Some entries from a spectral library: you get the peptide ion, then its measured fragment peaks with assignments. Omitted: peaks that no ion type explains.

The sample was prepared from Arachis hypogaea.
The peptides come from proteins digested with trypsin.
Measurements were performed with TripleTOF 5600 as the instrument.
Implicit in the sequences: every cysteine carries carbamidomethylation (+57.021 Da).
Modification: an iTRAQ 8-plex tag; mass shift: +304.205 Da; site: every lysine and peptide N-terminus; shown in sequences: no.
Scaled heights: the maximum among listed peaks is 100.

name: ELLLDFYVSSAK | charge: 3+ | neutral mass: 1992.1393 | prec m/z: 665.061
# mass | Relative (%) | ion
305.211 | 32 | tag ion
406.253 | 22 | a1
426.166 | 17 | internal DFY
434.254 | 42 | b1
451.326 | 80 | y1
505.328 | 42 | y2-NH3
522.355 | 26 | y2
547.337 | 38 | b2
609.378 | 17 | y3
696.416 | 52 | y4
773.515 | 19 | b4
888.547 | 100 | b5
1035.594 | 47 | b6
1198.664 | 19 | b7
Estimated confidence: high, 99%